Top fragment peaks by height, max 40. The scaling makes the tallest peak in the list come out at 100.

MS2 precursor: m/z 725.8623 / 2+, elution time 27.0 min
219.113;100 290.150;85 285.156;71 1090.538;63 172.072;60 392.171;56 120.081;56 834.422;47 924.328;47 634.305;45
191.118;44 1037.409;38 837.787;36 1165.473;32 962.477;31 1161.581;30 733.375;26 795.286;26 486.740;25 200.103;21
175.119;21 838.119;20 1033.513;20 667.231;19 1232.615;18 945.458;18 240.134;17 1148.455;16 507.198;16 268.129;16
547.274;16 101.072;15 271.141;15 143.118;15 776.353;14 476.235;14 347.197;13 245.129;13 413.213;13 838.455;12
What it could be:
#1 FAAAGAQTVSAEAEK (very high, 99%)
Chemical formula: C62H99N17O23 | Matched intensity: 54% | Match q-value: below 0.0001 | Protein: Fatty acyl coA reductase (FRAAL3759, Q0RJB0) | Protein's organism: Frankia alni
What each peak is: immonium Q = 101.072 | immonium F = 120.081 | a2 = 191.118 | int. AQ = 200.103 | b2 = 219.113 | int. AAAG = 271.141 | b3 = 290.150 | y3 = 347.197 | y4 = 476.235 | y5 = 547.274 | y6 = 634.305 | y7 = 733.375 | y8 = 834.422 | y9-NH3 = 945.458 | y9 = 962.477 | y10 = 1033.513 | y11 = 1090.538 | y12 = 1161.581 | y13 = 1232.615
Probable second peptide in the scan: NGIQIEQC(+57.02)DGC(+57.02)R (2+, m/z 725.31): b2 = 172.072 | y1 = 175.119 | b3 = 285.156 | y3 = 392.171 | b4 = 413.213 | y4 = 507.198 | y5 = 667.231 | y6 = 795.286 | y7 = 924.328 | y8 = 1037.409 | y9 = 1165.473

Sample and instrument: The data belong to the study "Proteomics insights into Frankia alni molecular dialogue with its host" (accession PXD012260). The biological source of the sample is Frankia alni ACN14a. Sample conditions: strain: ACN14a. The digestion used trypsin. Mass spectrometer: Q Exactive.